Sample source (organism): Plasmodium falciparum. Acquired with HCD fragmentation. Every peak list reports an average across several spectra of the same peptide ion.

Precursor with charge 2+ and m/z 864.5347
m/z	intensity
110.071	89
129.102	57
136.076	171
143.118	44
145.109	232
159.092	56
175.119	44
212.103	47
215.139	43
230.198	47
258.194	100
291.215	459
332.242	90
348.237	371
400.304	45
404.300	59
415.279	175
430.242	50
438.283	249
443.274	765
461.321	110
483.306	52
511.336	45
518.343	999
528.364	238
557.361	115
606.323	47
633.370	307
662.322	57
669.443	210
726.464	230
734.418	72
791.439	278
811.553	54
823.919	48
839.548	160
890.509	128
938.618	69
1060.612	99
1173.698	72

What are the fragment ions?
{"y1": 291.22, "y2": 348.24, "y3": 461.32, "y4": 518.34, "b1": 258.19, "b3": 443.27, "b5": 669.44, "b6": 726.46, "b7": 839.55, "b8": 938.62, "a1": 230.20, "a3": 415.28, "a7": 811.55, "cleaved tag": 145.11}

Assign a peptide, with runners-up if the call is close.
(+144.10)-LGQILGLVGTNGIGK(+144.10)
ID confidence: near certain
Could also be: none found

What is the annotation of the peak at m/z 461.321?
The ion y3 gives the peak at m/z 461.321; it corresponds to the last 3 residues (IGK), charge 1+.